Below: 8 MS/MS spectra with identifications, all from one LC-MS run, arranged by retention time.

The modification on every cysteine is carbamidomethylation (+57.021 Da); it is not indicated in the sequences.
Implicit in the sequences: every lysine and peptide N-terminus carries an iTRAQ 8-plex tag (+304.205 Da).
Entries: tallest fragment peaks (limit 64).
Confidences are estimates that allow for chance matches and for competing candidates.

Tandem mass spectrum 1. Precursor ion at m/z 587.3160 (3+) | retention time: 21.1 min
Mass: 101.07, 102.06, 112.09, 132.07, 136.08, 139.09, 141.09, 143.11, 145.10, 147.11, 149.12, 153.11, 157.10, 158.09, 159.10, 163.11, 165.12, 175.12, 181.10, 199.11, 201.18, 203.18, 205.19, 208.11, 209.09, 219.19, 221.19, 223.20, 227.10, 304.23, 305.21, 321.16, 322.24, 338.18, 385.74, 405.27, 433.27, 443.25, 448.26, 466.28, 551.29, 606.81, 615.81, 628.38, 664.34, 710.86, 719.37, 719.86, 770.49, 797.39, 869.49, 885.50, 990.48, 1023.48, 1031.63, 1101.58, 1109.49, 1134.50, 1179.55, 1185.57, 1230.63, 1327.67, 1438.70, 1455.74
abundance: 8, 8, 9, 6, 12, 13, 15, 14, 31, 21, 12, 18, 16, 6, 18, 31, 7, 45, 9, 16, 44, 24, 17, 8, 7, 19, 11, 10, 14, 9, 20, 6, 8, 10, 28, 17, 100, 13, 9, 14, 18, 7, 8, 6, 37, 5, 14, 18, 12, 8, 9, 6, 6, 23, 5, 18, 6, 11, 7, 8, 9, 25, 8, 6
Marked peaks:
101.07	immonium Q
102.06	immonium E
112.09	immonium R-NH3
136.08	immonium Y
158.09	y1-NH3
175.12	y1
305.21	whole tag
321.16	y2-NH3
338.18	y2
385.74	y3++
405.27	a1
433.27	b1
443.25	y4++
551.29	y6++
606.81	y7-H2O++
615.81	y7++
664.34	y8++
770.49	y3
885.50	y4
990.48	b6
1101.58	y6
1230.63	y7
1327.67	y8
Peptide: QPESEDKYR (very high)
Modifications: only the fixed ones
Precursor error: -5.7 ppm

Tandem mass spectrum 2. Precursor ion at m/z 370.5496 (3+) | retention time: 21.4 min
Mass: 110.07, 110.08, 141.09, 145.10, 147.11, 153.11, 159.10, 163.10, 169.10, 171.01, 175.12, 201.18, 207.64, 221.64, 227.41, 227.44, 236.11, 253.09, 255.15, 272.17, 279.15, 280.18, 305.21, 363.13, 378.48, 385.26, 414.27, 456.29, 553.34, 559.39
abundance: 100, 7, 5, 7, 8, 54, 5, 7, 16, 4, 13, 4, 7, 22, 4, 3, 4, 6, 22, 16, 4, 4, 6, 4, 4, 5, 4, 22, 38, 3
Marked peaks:
110.07	immonium H
169.10	internal-PA
175.12	y1
221.64	b1++
255.15	y2-NH3
272.17	y2
279.15	b2++
385.26	y3
414.27	a1
456.29	y4
553.34	y5
Peptide: HDPALPR (very high)
Modifications: only the fixed ones
Precursor error: -2.4 ppm

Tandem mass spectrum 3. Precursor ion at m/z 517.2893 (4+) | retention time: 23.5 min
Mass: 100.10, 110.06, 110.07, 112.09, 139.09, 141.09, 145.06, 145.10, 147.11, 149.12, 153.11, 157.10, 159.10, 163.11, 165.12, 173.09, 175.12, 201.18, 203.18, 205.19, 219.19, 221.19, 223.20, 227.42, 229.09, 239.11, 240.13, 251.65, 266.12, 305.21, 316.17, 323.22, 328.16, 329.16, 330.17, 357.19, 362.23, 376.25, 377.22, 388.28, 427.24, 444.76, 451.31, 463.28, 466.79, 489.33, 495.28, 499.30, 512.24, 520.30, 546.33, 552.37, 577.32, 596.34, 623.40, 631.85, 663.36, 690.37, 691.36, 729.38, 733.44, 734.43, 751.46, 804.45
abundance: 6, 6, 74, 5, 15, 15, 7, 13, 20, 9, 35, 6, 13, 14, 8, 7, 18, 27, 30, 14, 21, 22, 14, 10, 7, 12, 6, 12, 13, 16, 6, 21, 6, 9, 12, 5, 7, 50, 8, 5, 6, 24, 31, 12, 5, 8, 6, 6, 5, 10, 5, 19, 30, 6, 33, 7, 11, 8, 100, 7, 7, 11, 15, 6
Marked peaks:
110.07	immonium H
145.06	internal-SG
229.09	internal-GGN
239.11	internal-TH
266.12	internal-HQ
305.21	whole tag
376.25	b1
444.76	y5++
451.31	y1
463.28	b2
495.28	y6++
520.30	b3
552.37	y2
577.32	b4
596.34	y8++
623.40	y3
631.85	y9++
691.36	b5
733.44	y4-H2O
734.43	y4-NH3
751.46	y4
804.45	b6
Peptide: ASGGNIATTTHQATK (very high)
Modifications: only the fixed ones
Precursor error: -4.7 ppm

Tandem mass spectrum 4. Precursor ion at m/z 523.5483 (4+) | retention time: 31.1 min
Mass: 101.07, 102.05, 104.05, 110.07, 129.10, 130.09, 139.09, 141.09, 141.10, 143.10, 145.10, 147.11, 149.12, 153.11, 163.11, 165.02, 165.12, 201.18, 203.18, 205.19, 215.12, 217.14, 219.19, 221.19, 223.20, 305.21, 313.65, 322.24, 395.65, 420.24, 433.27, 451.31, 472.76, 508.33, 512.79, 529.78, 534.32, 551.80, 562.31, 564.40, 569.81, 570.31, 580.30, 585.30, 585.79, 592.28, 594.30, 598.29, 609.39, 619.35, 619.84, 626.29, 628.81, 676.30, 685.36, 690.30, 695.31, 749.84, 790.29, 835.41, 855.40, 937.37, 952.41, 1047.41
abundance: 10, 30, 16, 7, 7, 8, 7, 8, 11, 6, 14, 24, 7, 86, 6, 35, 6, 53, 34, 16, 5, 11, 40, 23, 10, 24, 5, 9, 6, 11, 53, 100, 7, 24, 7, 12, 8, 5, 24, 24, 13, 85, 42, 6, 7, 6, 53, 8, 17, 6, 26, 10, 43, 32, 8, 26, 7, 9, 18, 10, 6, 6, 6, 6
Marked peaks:
104.05	immonium M
305.21	whole tag
420.24	b1
451.31	y1
508.33	y2
512.79	b4++
570.31	b5++
592.28	b3
609.39	y3
619.84	b6++
685.36	b7++
Peptide: DGDKDVMITGK (very high)
Modifications: only the fixed ones
Precursor error: -8.1 ppm

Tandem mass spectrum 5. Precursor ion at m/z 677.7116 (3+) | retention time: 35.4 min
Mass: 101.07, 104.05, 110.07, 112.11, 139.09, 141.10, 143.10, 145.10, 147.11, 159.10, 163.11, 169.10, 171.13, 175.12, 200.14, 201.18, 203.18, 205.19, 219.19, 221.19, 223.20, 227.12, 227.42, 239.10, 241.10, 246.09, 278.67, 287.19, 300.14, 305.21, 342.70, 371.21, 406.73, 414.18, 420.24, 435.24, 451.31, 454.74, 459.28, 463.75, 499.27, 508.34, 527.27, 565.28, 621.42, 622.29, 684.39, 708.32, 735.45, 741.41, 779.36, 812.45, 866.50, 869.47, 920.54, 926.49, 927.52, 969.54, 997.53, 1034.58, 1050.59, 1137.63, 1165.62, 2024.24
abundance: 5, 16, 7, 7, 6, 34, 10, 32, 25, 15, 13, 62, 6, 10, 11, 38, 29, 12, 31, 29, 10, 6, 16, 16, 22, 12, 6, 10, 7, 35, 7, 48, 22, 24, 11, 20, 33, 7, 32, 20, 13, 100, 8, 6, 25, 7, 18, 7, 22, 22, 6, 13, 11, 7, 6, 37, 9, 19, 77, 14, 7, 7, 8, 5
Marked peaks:
101.07	immonium Q
104.05	immonium M
300.14	internal-PAM
305.21	whole tag
414.18	internal-PAMN
451.31	y1
459.28	b2
508.34	y2
621.42	y3
684.39	b4
735.45	y4
741.41	b5
812.45	b6
866.50	y5
869.47	b7
926.49	b8
969.54	a9
997.53	b9
1034.58	y7
1137.63	a11
1165.62	b11
Peptide: PGPQGAGGAPAMNLGK (very high)
Modifications: only the fixed ones
Precursor error: -3.1 ppm

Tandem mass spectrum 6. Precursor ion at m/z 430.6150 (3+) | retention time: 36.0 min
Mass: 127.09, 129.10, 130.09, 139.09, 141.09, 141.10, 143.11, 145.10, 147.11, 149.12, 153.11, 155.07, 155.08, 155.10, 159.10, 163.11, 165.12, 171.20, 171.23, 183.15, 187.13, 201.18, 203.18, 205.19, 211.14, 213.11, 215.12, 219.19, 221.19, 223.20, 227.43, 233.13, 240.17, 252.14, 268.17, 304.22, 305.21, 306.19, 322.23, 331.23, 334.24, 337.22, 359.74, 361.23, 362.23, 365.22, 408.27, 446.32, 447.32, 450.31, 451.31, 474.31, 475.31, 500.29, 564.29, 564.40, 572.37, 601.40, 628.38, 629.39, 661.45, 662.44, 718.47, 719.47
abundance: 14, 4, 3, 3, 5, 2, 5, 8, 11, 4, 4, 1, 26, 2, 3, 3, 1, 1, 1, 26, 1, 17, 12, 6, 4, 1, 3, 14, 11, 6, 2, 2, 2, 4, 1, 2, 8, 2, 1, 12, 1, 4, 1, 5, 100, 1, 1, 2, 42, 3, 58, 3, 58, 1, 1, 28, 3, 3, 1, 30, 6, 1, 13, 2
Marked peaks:
127.09	internal-PG-CO
155.08	internal-PG
183.15	internal-LP-CO
211.14	internal-LP
252.14	internal-PGP
268.17	internal-LPG
305.21	whole tag
331.23	y3++
334.24	a1
359.74	y4++
362.23	b1
365.22	internal-LPGP
408.27	y5++
447.32	a2
451.31	y1
475.31	b2
564.40	y2
572.37	b3
601.40	a4
629.39	b4
661.45	y3
718.47	y4
Peptide: GLPGPLK (very high)
Modifications: only the fixed ones
Precursor error: -7.5 ppm

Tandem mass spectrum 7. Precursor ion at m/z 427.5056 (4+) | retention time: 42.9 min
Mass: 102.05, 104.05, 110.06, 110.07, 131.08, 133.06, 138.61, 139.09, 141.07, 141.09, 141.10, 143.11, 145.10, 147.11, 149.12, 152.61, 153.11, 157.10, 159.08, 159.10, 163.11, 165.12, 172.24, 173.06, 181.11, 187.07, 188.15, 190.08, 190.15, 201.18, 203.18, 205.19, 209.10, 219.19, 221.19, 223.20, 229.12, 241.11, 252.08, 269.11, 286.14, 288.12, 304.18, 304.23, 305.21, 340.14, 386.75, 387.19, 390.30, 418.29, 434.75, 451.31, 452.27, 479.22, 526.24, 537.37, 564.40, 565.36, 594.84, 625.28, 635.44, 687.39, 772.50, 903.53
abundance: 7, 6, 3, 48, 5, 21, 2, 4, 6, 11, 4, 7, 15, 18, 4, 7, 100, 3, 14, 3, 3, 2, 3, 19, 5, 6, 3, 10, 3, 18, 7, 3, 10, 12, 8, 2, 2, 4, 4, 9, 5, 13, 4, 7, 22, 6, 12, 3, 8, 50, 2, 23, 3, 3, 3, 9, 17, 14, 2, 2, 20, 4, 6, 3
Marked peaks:
102.05	immonium E
104.05	immonium M
110.07	immonium H
288.12	internal-TGE
305.21	whole tag
340.14	internal-MHA
386.75	y4++
390.30	a1
418.29	b1
451.31	y1
452.27	y5++
564.40	y2
594.84	y8++
635.44	y3
687.39	b4-H2O
772.50	y4
903.53	y5
Peptide: ITGEVMHALK (very high)
Modifications: only the fixed ones
Precursor error: -4.5 ppm

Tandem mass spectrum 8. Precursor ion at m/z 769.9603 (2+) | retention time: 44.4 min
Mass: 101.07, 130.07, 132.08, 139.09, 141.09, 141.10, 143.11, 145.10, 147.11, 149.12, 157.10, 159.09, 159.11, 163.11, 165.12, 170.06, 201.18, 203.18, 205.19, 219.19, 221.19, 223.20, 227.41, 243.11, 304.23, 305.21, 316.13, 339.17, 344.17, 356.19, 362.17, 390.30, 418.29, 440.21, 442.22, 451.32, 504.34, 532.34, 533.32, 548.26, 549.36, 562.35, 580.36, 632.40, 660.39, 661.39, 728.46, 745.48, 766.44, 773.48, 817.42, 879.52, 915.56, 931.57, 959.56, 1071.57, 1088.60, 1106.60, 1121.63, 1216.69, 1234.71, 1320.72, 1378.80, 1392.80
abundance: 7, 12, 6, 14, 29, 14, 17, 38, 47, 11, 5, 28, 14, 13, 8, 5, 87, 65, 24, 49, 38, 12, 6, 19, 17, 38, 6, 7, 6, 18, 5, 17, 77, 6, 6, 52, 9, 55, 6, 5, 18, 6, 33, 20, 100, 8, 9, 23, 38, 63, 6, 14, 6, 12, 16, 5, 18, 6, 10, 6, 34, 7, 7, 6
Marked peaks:
101.07	immonium Q
159.09	immonium W
243.11	internal-NQ
316.13	internal-WE
356.19	internal-NQL
390.30	a1
418.29	b1
451.32	y1
504.34	a2
532.34	b2
562.35	y2-H2O
580.36	y2
632.40	a3
660.39	b3
745.48	a4
766.44	y3
773.48	b4
879.52	y4
931.57	a5
959.56	b5
1071.57	b6-NH3
1088.60	b6
1121.63	y6
Peptide: LNQLWEK (very high)
Modifications: only the fixed ones
Precursor error: -1.1 ppm

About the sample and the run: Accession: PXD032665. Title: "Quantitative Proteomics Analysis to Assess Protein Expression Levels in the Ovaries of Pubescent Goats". Origin (species): Capra hircus. Conditions of this sample: strain: Anhui white goat; material: ovary; itraq mix: prepubertal and pubertal ovaries. The protein sample was treated with trypsin for digestion. Acquired on Q Exactive HF.